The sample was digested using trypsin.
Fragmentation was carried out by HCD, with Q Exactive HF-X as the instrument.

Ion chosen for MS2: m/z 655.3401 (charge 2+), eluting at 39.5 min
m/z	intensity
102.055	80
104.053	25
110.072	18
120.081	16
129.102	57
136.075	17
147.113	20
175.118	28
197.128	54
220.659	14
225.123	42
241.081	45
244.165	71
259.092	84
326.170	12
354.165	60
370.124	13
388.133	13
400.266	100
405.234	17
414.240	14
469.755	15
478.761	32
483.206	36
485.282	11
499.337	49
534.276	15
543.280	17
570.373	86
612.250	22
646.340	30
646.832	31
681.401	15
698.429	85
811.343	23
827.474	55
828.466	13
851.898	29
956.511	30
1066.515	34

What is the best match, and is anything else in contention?
[Gln->pyro-Glu]-QLEEEQAVRPK
Certainty: 99%

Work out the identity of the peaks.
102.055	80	imm(E)
104.053	25	?
110.072	18	?
120.081	16	?
129.102	57	y1-H2O
136.075	17	?
147.113	20	y1
175.118	28	?
197.128	54	a2
220.659	14	?
225.123	42	b2
241.081	45	int. EE-H2O
244.165	71	y2
259.092	84	int. EE
326.170	12	a3
354.165	60	b3
370.124	13	int. EEE-H2O
388.133	13	int. EEE
400.266	100	y3
405.234	17	y7-H2O(2+)
414.240	14	y7(2+)
469.755	15	y8-H2O(2+)
478.761	32	y8(2+)
483.206	36	b4
485.282	11	?
499.337	49	y4
534.276	15	y9-H2O(2+)
543.280	17	y9(2+)
570.373	86	y5
612.250	22	b5
646.340	30	precursor-H2O(2+)
646.832	31	precursor-NH3(2+)
681.401	15	y6-NH3
698.429	85	y6
811.343	23	b7
827.474	55	y7
828.466	13	?
851.898	29	?
956.511	30	y8
1066.515	34	b9

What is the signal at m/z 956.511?
For m/z 956.511, the assignment is y8: the last 8 residues (EEQAVRPK), charge 1+.

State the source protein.
G2/mitotic-specific cyclin-B1 (CCNB1, P14635), residues 180 to 190.